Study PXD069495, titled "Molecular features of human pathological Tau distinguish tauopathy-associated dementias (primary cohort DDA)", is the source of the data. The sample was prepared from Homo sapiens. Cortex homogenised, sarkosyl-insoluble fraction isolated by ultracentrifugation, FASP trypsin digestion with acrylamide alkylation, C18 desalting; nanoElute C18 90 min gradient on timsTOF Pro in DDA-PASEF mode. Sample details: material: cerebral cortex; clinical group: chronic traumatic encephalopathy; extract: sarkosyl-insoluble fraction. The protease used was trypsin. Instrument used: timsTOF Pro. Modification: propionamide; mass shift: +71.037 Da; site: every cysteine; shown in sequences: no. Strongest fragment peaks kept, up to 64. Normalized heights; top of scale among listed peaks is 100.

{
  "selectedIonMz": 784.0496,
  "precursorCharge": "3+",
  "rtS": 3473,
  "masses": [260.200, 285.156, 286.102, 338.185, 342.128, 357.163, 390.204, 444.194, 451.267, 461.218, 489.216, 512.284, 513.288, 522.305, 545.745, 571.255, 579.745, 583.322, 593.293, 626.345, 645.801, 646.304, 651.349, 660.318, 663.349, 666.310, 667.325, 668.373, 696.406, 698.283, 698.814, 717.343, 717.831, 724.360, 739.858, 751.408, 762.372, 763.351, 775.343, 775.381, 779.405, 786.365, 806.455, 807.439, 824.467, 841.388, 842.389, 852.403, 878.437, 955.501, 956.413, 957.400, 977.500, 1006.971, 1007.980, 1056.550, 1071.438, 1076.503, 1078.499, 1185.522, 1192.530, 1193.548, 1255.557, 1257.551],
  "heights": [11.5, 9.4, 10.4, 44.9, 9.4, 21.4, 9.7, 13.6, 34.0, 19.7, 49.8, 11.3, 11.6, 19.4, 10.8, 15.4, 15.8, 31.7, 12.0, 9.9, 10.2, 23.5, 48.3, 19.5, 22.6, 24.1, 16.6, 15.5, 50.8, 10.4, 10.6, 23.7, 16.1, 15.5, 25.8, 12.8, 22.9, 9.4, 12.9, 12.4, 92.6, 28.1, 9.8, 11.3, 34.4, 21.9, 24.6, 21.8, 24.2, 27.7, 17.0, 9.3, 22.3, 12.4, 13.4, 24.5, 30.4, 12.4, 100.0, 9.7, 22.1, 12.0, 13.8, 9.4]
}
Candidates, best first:
1. SIHLAEQPEDCTMQLADHIK, probability 0.99
Formula: C99H160N28O34S2; Precursor mass error: +7.5 ppm; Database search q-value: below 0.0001; Protein: Dynactin subunit 1 (DCTN1, Q14203); Position in protein: 732-751; Species: Homo sapiens
Ion assignments: 260.200 -> y2, 338.185 -> b3, 342.128 -> int(PED), 390.204 -> b7 2+, 451.267 -> b4, 512.284 -> y4, 522.305 -> b5, 583.322 -> y5, 651.349 -> b6, 696.406 -> y6, 717.343 -> y18 3+, 751.408 -> a7, 762.372 -> b7-NH3, 779.405 -> b7, 786.365 -> y13 2+, 806.455 -> y7-H2O, 807.439 -> y7-NH3, 824.467 -> y7, 841.388 -> y14-H2O 2+, 955.501 -> y8, 1006.971 -> y17 2+, 1056.550 -> y9